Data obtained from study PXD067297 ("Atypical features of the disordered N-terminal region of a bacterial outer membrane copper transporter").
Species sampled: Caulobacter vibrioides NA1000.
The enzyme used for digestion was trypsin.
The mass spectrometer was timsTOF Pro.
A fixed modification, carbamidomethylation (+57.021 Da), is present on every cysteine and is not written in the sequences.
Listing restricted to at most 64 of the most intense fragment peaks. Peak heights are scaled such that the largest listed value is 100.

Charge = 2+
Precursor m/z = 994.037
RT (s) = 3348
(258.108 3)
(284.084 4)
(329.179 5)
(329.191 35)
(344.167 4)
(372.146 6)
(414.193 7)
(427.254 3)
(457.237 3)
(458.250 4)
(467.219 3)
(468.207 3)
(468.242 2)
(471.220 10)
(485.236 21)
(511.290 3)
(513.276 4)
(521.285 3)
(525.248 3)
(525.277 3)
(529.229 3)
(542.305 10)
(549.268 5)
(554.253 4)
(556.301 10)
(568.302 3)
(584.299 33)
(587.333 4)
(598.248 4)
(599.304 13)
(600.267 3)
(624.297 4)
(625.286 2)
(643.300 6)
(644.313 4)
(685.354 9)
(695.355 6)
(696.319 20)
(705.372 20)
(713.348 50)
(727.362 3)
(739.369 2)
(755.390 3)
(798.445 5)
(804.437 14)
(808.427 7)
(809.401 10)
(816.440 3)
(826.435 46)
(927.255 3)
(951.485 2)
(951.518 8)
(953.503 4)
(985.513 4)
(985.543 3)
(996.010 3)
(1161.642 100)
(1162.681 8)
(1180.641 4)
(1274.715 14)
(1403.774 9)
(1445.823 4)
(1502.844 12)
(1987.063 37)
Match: AINDAVELPIFVYNVPGR
ID confidence: 99%
Mods: none
Bonds covered: 10 of 17
From protein: 4-hydroxy-tetrahydrodipicolinate synthase (dapA, Q9A900)
Precursor neutral mass: 1986.059 Da
Matched peaks:
y10 1161.642
b7 713.348
b8 826.435
prec 1987.063
y3 329.191
b6 584.299
b5 485.236
y6 705.372
b7-17 696.319
y7 804.437
y11 1274.715
y13 1502.844
y5 542.305
b8-17 809.401
a7 685.354
y12 1403.774
y8 951.518
b4 414.193
b8-18 808.427
prec-17^2+ 985.513
b5-18 467.219
b5-17 468.207
y5-17 525.277